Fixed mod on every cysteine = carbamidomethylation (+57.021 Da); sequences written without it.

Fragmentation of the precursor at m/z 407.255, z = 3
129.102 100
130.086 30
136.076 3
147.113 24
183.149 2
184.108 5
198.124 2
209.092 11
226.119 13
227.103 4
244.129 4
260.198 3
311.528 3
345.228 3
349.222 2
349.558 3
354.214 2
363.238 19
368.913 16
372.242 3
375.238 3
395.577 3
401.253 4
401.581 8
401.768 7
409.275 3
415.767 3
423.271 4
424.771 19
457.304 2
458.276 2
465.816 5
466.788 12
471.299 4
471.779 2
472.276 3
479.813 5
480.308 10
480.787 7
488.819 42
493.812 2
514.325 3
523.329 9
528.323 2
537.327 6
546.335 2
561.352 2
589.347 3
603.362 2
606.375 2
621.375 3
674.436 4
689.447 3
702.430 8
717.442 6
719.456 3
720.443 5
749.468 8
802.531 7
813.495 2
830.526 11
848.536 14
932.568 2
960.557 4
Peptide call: DKKVLRGYLK
Confidence in the match: almost certain, 99%
Other contenders: none
Chemical formula: C56H98N16O14; Theoretical neutral mass: 1218.7448 Da; Share of listed intensity explained: 65%; From protein: Large ribosomal subunit protein eL6 (LOC113503104, A0A7E5WJ27); Residues: 247-256; Observed mass: 1218.743 Da; Specificity: one end was not made by the enzyme
Peak annotations: 129.102 y_1-H2O+, 488.819 y_8++, 130.086 y_1-NH3+, 147.113 y_1+, 424.771 y_7++, 368.913 y_9+++, 848.536 y_7+, 226.119 b_2-H2O+, 480.308 y_8-NH3++, 401.581 precursor-NH3+++, 749.468 y_6+, 480.787 b_8++, 537.327 b_9++, 244.129 b_2+, 960.557 b_8+, 401.253 precursor-H2O+++, 227.103 b_2-NH3+, 472.276 b_8-NH3++, 375.238 y_6++, 136.076 imm. Y, 260.198 y_2+, 528.323 b_9-H2O++, 471.779 b_8-H2O++, 354.214 b_3-H2O+, 932.568 a_8+

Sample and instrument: Species sampled: Trichoplusia ni. Recorded for this sample: strain: High Five cells; material: purified recombinant human UBR4/KCMF1/CALM1 complex with copurified insect proteins; extract: HisTrap affinity and size-exclusion purification. Peptides were produced with Asp-N as the protease. Mass spectrometer: Orbitrap Exploris 480. Fragmentation method: HCD.